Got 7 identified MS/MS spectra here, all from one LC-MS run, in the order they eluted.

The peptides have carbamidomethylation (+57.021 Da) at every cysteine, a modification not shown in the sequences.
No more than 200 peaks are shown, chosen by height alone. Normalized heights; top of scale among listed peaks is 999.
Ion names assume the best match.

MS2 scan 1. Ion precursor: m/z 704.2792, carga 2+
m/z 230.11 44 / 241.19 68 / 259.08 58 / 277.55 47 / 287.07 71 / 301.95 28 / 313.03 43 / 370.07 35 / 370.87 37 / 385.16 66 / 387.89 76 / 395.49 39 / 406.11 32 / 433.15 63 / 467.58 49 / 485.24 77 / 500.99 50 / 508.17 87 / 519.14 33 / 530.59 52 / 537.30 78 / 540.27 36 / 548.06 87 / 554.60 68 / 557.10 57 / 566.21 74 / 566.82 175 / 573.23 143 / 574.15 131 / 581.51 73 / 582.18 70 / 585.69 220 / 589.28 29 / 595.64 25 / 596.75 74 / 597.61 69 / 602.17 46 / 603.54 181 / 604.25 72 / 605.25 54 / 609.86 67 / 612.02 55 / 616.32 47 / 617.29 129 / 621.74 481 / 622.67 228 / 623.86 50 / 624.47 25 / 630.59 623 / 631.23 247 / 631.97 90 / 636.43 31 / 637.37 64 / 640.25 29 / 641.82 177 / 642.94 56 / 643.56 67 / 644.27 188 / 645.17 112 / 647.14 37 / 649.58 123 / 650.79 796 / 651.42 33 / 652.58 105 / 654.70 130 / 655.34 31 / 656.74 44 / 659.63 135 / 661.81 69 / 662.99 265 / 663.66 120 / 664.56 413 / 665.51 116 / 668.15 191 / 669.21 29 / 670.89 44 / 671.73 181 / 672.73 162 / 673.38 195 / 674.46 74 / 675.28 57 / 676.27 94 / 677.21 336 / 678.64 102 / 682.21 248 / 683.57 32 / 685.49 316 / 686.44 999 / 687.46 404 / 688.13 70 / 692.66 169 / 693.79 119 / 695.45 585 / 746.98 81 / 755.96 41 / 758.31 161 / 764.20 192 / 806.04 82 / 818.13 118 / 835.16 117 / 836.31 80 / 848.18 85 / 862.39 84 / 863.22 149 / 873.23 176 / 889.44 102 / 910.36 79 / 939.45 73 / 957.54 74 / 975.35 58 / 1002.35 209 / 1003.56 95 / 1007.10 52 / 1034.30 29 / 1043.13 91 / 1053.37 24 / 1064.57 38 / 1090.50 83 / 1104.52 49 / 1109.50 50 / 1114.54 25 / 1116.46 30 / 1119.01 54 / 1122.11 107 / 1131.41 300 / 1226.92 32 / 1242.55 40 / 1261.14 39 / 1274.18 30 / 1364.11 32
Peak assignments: {"406.11": "y3", "573.23": "b7", "630.59": "b14²⁺", "644.27": "b8", "695.45": "p-H2O²⁺", "758.31": "b10", "764.20": "y7", "835.16": "y8", "836.31": "y8+i", "873.23": "b11", "1002.35": "b12", "1131.41": "b13"}
Top candidate: KASGGGDAGGDEEEE
ID confidence: 99%
Competing matches: none
Explained intensity: 18%
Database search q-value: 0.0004
Measured neutral mass: 1406.544 Da
Stretches of unproven order: K1-D7

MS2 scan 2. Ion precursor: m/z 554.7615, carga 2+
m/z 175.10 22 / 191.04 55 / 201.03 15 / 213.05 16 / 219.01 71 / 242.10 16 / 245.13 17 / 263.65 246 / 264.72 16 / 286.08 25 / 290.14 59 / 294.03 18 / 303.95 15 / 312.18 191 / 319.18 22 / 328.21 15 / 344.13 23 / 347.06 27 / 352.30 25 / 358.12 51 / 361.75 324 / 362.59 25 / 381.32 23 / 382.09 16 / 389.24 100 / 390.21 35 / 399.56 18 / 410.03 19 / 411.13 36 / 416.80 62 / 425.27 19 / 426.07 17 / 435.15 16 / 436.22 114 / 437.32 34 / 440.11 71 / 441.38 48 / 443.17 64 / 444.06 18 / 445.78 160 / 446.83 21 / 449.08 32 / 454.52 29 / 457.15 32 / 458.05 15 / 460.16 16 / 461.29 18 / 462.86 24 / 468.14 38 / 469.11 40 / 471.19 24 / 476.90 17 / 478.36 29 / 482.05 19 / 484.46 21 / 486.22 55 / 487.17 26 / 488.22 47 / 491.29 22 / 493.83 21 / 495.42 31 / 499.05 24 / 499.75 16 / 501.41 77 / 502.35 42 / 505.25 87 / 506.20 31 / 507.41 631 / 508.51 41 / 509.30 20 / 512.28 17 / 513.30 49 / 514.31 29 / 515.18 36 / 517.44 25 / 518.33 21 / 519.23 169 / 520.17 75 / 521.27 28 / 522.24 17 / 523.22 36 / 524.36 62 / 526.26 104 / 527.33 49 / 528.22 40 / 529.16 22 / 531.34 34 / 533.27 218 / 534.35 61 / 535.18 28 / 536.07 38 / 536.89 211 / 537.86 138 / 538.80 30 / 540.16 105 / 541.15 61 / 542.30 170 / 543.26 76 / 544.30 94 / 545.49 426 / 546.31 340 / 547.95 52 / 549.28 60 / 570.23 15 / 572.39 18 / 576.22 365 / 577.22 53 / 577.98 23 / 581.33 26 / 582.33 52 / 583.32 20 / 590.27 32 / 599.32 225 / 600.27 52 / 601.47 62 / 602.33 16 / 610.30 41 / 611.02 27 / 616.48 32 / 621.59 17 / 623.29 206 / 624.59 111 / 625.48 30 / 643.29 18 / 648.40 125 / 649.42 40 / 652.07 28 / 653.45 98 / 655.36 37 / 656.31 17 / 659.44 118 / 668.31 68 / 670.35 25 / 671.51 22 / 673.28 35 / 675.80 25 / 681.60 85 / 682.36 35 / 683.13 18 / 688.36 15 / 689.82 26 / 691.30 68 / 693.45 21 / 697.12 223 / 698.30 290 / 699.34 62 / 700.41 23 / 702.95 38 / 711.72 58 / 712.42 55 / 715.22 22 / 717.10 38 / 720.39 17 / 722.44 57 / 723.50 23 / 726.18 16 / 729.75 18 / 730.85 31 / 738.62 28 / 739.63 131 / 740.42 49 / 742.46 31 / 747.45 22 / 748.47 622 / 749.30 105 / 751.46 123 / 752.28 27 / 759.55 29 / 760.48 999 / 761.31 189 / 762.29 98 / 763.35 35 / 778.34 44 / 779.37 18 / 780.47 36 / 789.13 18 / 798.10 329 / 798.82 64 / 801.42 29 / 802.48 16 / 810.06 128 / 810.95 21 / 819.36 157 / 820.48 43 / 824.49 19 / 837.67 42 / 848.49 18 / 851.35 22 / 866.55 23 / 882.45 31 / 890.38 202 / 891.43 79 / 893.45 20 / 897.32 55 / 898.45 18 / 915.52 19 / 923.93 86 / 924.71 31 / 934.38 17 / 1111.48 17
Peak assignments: {"175.10": "y1", "219.01": "b2", "290.14": "b3", "319.18": "a4", "347.06": "b4", "445.78": "y8²⁺", "505.25": "a5", "515.18": "b5-H2O", "519.23": "y4", "520.17": "y4+i", "533.27": "b5", "534.35": "b5+i", "545.49": "p-H2O²⁺", "576.22": "y5", "577.22": "y5+i", "590.27": "b6", "673.28": "b7-H2O", "691.30": "b7", "762.29": "y6", "763.35": "y6+i", "819.36": "y7", "820.48": "y7+i", "890.38": "y8", "891.43": "y8+i"}
Top candidate: AFAGWGTNER
ID confidence: 99%
Competing matches: none
Explained intensity: 19%
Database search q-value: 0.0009
Measured neutral mass: 1107.508 Da
Stretches of unproven order: A1-F2, N8-E9

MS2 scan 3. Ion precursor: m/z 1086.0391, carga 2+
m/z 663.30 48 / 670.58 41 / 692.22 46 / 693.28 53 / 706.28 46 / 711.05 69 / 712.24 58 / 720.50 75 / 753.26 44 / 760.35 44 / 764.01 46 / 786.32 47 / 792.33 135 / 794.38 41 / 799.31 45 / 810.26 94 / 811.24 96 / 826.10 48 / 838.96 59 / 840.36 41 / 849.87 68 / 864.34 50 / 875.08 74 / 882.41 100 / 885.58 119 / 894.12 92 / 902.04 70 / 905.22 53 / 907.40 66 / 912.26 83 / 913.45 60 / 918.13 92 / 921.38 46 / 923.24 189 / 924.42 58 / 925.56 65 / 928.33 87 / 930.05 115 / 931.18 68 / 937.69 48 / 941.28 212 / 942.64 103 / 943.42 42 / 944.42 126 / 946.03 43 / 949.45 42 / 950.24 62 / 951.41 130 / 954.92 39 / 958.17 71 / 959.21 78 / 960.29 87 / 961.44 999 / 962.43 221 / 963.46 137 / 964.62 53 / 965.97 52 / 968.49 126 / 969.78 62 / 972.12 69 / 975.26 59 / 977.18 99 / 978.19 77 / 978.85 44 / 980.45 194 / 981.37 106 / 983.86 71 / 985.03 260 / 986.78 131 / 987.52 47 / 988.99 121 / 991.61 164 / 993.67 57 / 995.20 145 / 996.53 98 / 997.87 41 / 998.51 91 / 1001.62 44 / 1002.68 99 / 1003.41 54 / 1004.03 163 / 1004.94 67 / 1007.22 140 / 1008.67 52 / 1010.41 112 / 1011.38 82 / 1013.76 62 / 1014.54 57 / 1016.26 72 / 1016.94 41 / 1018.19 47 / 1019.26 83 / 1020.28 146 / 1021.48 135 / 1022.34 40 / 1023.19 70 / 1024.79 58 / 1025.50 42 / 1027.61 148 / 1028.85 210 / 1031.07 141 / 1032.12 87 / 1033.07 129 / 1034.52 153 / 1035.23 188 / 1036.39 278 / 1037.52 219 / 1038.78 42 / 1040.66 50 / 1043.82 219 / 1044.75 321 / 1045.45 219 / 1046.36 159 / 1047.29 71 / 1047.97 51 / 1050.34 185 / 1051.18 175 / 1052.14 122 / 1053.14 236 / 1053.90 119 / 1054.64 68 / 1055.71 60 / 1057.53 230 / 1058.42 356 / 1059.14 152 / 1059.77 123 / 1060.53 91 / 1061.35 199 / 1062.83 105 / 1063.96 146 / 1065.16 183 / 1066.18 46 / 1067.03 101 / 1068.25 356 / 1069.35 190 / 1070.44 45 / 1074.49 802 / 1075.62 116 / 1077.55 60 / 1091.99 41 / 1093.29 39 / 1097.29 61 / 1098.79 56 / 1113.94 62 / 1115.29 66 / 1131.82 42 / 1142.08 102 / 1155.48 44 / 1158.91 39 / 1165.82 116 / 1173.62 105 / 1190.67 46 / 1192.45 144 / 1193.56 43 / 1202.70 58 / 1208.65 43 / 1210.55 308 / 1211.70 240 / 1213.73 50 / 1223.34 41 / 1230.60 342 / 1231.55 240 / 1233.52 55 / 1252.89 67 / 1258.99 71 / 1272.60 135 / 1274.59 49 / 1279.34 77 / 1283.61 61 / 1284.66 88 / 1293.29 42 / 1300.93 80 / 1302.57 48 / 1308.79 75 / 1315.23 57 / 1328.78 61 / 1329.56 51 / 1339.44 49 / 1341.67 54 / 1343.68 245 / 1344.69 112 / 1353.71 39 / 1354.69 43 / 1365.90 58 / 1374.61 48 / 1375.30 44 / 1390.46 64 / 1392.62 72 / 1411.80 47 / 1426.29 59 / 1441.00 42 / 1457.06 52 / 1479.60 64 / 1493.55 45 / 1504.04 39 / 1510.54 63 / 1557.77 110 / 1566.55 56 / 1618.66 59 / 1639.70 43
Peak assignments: {"692.22": "y6", "810.26": "b7-H2O", "864.34": "y8", "941.28": "b8", "942.64": "y17²⁺", "944.42": "y9-NH3", "961.44": "y9", "962.43": "y9+i", "980.45": "b9-H2O", "981.37": "b9-H2O+i", "998.51": "b9", "1057.53": "y10-NH3", "1074.49": "y10", "1075.62": "y10+i", "1173.62": "y11", "1210.55": "b11", "1211.70": "b11+i", "1230.60": "y12", "1231.55": "y12+i", "1343.68": "y13", "1344.69": "y13+i", "1479.60": "b14", "1557.77": "y15"}
Top candidate: ETGYYDVLGVIPTASESEIK
ID confidence: 90%
Competing matches: none
Explained intensity: 25%
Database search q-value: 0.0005
Measured neutral mass: 2170.064 Da
Stretches of unproven order: E1-G3, D6-V7, T13-A14, S15-K20

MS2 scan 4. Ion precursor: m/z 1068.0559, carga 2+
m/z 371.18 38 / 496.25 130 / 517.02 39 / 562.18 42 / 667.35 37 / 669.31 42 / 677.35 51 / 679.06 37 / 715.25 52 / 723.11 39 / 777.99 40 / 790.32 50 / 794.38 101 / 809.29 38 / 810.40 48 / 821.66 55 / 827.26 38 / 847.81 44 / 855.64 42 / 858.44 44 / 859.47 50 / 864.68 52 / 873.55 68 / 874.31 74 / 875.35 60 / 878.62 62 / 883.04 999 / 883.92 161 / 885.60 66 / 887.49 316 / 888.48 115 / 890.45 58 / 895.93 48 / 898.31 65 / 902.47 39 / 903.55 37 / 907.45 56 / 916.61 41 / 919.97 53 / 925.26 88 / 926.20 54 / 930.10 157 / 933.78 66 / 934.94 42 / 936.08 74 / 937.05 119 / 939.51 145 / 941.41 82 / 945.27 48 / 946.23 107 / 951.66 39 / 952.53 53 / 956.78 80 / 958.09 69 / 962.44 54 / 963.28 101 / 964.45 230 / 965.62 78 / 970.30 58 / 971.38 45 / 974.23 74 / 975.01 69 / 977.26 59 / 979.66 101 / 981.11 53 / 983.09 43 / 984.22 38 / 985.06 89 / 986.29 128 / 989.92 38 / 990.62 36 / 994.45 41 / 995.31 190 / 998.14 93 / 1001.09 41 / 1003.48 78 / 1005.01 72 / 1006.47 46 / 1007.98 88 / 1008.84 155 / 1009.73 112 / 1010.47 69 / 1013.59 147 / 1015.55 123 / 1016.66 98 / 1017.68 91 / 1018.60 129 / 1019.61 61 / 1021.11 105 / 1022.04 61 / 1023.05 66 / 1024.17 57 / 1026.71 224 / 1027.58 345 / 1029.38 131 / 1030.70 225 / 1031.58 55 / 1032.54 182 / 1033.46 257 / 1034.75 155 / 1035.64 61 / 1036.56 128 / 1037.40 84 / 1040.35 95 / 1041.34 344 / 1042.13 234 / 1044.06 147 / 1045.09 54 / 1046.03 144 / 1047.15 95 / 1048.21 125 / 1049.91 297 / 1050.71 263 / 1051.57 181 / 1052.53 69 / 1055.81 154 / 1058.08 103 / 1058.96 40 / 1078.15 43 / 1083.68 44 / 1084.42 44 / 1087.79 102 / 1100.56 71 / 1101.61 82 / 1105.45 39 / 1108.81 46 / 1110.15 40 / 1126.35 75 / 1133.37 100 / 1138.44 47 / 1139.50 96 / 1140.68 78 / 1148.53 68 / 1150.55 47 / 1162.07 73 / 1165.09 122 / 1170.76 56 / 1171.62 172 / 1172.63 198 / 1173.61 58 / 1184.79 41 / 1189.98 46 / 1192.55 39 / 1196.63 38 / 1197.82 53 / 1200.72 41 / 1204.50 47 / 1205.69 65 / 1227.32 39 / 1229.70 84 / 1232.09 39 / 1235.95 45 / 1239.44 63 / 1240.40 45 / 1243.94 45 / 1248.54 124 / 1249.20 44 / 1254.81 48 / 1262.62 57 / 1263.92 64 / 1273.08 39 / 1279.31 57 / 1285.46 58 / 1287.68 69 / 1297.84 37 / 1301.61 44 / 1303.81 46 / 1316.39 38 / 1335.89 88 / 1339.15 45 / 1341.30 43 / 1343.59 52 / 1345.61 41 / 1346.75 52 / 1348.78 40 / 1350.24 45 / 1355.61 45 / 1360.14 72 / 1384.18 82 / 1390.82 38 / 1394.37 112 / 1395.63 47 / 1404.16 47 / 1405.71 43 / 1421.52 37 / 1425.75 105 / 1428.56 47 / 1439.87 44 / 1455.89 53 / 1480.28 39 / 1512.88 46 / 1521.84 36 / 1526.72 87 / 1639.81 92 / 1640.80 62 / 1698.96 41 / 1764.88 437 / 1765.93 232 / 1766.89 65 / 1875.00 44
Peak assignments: {"371.18": "b4", "496.25": "y4", "794.38": "y7", "873.55": "b8", "883.04": "y16²⁺", "890.45": "y8-NH3", "907.45": "y8", "939.51": "y17²⁺", "964.45": "y9", "965.62": "y9+i", "1018.60": "y10-NH3", "1019.61": "y10-NH3+i", "1100.56": "b10", "1148.53": "y11", "1171.62": "b11", "1262.62": "y12", "1425.75": "y13", "1526.72": "b15", "1639.81": "b16", "1640.80": "b16+i", "1764.88": "y16", "1765.93": "y16+i"}
Top candidate: GEAIPLEYNLAGLNAISFDK
ID confidence: 99%
Competing matches: none
Explained intensity: 20%
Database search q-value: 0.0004
Measured neutral mass: 2134.097 Da
Stretches of unproven order: G1-A3, P5-E7, N14-A15, S17-K20

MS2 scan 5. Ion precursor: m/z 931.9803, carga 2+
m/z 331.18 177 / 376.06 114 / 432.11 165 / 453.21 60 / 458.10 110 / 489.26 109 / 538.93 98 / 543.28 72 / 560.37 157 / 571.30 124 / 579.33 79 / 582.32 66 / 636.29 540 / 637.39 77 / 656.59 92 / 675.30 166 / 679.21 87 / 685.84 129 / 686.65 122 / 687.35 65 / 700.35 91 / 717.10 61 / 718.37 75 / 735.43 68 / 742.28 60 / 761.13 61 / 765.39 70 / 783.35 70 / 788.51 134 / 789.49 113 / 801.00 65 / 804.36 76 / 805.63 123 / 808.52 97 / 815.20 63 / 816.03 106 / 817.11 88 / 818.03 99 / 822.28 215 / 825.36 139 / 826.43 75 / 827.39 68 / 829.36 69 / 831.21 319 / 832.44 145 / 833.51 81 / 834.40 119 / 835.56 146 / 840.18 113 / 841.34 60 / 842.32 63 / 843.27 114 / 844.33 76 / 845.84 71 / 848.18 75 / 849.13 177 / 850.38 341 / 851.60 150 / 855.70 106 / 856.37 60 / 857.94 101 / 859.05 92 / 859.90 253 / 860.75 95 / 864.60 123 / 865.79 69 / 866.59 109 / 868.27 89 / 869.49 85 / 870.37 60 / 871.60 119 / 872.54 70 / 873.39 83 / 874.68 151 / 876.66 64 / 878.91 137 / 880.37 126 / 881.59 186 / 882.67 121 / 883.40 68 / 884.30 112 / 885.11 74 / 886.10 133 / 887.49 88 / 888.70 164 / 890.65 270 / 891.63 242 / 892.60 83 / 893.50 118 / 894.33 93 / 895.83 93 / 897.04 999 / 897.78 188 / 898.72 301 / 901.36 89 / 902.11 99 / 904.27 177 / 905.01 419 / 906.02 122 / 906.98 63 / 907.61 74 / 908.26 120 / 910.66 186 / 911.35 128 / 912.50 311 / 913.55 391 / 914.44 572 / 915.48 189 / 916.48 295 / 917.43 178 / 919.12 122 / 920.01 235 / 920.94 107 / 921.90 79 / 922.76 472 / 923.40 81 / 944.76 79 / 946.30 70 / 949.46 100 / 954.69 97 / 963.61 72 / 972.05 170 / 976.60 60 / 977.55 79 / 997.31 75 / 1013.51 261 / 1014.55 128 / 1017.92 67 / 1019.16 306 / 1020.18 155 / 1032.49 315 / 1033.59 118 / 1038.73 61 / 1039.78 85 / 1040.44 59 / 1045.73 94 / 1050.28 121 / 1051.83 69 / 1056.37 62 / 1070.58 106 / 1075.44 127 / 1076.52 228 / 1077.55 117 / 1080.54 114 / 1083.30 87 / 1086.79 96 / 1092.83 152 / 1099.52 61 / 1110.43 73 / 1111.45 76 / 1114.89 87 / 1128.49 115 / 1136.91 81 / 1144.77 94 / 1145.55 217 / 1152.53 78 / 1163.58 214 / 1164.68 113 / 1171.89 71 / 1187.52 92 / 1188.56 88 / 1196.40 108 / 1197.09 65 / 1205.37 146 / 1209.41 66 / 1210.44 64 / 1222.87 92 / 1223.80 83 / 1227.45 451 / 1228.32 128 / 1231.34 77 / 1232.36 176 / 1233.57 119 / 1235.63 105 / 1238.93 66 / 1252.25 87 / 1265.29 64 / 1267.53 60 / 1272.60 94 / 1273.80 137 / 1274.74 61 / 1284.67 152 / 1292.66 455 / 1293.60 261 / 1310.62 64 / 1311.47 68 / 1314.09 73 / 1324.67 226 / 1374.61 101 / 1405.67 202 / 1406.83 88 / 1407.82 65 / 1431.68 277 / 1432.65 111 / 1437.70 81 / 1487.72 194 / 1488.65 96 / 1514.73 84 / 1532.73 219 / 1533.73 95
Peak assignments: {"331.18": "y3", "432.11": "y4", "579.33": "y5", "636.29": "y6", "637.39": "y6+i", "718.37": "y7-NH3", "735.43": "y7", "765.39": "b8-H2O", "783.35": "b8", "804.36": "y15²⁺", "850.38": "y8", "914.44": "b9", "915.48": "b9+i", "922.76": "p-H2O²⁺", "949.46": "y9", "1013.51": "b10", "1014.55": "b10+i", "1080.54": "y10", "1110.43": "b11-H2O", "1128.49": "b11", "1227.45": "b12", "1228.32": "b12+i", "1284.67": "b13", "1431.68": "b14", "1432.65": "b14+i", "1437.70": "y13", "1514.73": "b15-H2O", "1532.73": "b15", "1533.73": "b15+i"}
Top candidate: AALAVLDEMVDVGFTPSK
ID confidence: 99%
Competing matches: none
Explained intensity: 20%
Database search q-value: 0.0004
Measured neutral mass: 1861.946 Da
Stretches of unproven order: A1-L3, A4-V5, L6-E8, P16-K18

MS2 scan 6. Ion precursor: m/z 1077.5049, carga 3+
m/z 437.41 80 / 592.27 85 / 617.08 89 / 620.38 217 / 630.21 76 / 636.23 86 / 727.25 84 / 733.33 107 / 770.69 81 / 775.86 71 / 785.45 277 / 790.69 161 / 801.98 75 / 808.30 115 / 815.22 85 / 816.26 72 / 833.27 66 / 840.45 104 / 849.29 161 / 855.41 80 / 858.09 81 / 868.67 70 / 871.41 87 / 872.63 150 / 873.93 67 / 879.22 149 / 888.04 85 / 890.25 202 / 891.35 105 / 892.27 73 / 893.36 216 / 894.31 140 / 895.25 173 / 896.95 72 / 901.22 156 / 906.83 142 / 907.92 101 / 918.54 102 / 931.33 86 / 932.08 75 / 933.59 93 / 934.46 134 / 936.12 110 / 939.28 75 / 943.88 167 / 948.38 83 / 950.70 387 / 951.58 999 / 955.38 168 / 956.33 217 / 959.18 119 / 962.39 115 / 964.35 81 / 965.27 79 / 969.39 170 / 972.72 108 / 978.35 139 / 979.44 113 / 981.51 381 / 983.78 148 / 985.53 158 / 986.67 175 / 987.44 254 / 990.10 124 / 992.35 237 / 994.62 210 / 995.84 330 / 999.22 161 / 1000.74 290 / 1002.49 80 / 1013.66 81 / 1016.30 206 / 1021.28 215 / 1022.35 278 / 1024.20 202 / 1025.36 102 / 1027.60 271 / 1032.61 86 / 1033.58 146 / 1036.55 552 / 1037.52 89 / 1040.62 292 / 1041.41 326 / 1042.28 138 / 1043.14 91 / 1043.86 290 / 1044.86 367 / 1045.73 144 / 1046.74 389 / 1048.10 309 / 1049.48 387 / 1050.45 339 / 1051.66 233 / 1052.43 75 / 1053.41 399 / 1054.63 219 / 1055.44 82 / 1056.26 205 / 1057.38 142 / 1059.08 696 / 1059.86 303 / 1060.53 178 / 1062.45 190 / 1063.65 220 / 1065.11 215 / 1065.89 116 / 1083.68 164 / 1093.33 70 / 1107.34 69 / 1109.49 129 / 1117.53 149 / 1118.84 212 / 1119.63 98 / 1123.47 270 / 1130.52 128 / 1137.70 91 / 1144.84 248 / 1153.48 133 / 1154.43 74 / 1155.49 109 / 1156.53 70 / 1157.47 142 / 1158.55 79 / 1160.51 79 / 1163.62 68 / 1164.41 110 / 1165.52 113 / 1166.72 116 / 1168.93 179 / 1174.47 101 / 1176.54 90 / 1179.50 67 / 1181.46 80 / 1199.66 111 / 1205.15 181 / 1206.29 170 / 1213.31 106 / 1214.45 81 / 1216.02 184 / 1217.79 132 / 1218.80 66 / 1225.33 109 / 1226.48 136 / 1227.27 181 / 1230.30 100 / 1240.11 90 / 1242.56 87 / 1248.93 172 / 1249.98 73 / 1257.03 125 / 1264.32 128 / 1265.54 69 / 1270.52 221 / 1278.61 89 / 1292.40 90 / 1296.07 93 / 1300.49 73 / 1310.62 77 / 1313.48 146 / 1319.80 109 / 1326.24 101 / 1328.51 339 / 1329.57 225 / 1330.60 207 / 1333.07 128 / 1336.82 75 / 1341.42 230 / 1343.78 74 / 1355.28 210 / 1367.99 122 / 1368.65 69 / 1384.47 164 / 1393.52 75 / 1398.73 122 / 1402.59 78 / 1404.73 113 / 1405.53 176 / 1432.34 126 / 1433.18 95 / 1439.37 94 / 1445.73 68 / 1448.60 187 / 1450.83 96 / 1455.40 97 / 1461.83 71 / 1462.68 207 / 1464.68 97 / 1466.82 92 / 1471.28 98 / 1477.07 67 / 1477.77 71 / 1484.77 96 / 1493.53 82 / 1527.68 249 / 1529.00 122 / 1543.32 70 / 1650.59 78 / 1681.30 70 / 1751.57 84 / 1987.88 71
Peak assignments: {"808.30": "b14²⁺ or y13²⁺", "872.63": "y14²⁺", "962.39": "b9-H2O", "981.51": "y16²⁺", "995.84": "y8", "1109.49": "b10", "1118.84": "b19²⁺", "1168.93": "b20²⁺", "1432.34": "y24²⁺", "1450.83": "b25²⁺", "1529.00": "b26²⁺"}
Top candidate: HDDKLQDGAECAFQCALLYTTIYGERR
ID confidence: 90%
Competing matches: none
Explained intensity: 6%
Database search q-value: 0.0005
Measured neutral mass: 3229.493 Da
Stretches of unproven order: H1-D3, K4-E10, A12-F13, Q14-Y19, T21-E25

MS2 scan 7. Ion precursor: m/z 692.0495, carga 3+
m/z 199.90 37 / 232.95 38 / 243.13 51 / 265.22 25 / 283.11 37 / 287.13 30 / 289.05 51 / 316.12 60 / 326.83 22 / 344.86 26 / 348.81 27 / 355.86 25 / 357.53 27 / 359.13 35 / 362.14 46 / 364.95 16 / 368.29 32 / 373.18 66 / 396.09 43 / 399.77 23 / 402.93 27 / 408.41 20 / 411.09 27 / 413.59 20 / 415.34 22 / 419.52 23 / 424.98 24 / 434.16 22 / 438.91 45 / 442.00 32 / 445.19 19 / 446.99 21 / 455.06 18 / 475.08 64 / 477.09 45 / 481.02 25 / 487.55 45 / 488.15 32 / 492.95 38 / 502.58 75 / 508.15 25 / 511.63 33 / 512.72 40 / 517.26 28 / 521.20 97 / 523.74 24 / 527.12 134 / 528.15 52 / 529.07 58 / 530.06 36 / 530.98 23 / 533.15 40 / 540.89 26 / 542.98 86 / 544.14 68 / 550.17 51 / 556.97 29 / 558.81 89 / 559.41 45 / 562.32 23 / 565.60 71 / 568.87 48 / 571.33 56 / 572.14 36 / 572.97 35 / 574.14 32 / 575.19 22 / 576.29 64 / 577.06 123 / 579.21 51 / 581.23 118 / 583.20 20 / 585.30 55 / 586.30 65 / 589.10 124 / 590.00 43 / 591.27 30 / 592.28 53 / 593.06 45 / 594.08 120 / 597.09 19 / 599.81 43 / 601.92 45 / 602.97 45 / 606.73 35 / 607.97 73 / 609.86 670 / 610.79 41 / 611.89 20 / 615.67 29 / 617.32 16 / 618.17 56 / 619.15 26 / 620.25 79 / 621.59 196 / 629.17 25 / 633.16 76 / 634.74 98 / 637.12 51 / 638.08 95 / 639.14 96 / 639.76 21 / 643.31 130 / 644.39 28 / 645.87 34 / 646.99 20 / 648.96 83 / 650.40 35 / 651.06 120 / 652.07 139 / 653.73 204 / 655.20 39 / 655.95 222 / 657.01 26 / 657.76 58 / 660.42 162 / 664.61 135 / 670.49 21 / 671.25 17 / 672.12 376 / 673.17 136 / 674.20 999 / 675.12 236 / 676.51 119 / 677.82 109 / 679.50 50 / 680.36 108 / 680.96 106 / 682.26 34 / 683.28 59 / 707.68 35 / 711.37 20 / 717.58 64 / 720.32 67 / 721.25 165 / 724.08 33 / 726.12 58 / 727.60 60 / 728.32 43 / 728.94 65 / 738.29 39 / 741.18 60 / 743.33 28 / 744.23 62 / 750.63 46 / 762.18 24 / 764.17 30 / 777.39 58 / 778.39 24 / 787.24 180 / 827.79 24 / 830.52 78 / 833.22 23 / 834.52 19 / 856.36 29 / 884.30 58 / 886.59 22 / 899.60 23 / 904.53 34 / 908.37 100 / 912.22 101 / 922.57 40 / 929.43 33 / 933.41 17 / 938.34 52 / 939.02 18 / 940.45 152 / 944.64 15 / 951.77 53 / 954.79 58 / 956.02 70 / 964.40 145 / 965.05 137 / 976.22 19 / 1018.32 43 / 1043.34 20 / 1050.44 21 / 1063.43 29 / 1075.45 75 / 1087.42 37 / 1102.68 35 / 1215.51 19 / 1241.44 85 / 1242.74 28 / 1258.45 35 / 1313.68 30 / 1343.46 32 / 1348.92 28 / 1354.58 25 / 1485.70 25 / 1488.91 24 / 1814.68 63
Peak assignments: {"521.20": "b10²⁺", "558.81": "y10-H2O²⁺", "577.06": "b11-H2O²⁺", "589.10": "y5", "590.00": "y5+i", "621.59": "b12²⁺", "677.82": "b13²⁺", "720.32": "y6", "787.24": "b15²⁺", "904.53": "y8", "908.37": "b17²⁺", "940.45": "b9", "964.40": "b18²⁺", "1241.44": "b12", "1485.70": "b14"}
Top candidate: VVEADLVTLTEALMSELLK
ID confidence: 90%
Competing matches: none
Explained intensity: 13%
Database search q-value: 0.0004
Measured neutral mass: 2073.127 Da
Stretches of unproven order: V1-L9, E16-L17

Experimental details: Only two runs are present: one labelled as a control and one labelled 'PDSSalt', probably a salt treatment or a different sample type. The proteins had been digested by trypsin. Fragmentation was carried out by CID. Fragment tolerance: 0.5 m/z.